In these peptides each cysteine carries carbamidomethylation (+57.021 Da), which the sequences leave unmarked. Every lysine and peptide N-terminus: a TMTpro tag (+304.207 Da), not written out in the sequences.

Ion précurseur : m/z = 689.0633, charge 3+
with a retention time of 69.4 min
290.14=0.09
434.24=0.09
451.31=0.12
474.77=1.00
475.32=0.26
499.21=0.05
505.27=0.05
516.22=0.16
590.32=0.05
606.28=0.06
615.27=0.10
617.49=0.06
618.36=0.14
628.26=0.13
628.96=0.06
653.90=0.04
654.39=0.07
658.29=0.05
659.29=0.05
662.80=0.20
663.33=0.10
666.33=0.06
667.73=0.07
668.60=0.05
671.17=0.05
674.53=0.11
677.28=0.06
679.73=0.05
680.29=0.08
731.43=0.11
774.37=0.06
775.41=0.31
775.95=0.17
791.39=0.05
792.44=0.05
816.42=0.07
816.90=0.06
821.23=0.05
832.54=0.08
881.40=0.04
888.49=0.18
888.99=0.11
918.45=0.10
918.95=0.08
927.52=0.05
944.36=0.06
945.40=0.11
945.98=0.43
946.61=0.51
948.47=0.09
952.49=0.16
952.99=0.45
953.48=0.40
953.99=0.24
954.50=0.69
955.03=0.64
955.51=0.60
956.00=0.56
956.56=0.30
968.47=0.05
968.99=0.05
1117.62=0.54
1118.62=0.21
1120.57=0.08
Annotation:
290.14  y2 +DR
516.22  y4 +PE
948.47  y5 +K
474.77  y5^2
1120.57  y7 +GD
617.49  y8^2 +L
816.42  y12^2
434.24  b1 +E
505.27  b2 +A
618.36  b3 +L
731.43  b4 +I
832.54  b5 +T
1117.62  b8 +LGD
775.41  b9^2 +K
888.49  b11^2 +PE
945.98  b12^2 +D
499.21  y4-NH3
590.32  a3
1118.62  b8+i
Call: EALITLGDKPEDR - 99%
Modified residues: only the fixed ones | Formula: C78[13C]14H155N19[15N]4O29 | Calculated mass: 2064.1712 Da | Precursor mass error: -1.5 ppm | Intensity explained: 34%

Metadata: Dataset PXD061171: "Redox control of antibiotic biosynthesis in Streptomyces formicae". Organism of origin: Streptomyces formicae. Sample details: material: whole-cell biomass; medium: SFM agar; time: 5 days growth. Proteolytic enzyme: trypsin. The spectra come from Orbitrap Eclipse, and fragmentation was by CID. Fragment tolerance: 0.5 m/z.